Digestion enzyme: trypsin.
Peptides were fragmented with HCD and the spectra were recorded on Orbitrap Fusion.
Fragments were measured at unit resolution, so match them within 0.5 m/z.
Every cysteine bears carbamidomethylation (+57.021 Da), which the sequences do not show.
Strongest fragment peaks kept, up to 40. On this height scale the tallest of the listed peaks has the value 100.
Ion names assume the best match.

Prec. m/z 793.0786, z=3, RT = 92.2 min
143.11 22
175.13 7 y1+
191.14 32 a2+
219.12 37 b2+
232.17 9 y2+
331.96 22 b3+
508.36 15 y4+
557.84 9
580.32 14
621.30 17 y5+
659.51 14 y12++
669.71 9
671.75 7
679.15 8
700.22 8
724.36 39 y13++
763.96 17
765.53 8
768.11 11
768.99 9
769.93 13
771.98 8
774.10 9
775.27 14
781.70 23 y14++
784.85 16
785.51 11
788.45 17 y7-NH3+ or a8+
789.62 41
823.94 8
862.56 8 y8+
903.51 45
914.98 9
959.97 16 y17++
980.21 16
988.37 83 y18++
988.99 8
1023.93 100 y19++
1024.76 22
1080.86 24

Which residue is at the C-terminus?
Residue: arginine (R).

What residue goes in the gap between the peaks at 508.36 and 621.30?
For a gap of 112.94, the match is leucine or isoleucine (L/I), with residue mass 113.08.

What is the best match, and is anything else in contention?
SMIAGLNEDERADLGALLYIGR
Confidence: confident

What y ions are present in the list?
y1, y2, y4, y5, y8, y12, y13, y14, y17, y18 and y19.

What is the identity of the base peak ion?
m/z 1023.93 corresponds to y19++, i.e. the last 19 residues (AGLNEDERADLGALLYIGR), charge 2+.

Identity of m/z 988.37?
The ion observed at m/z 988.37 is y18++. It represents the last 18 residues (GLNEDERADLGALLYIGR), charge 2+.

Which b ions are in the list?
b2 and b3.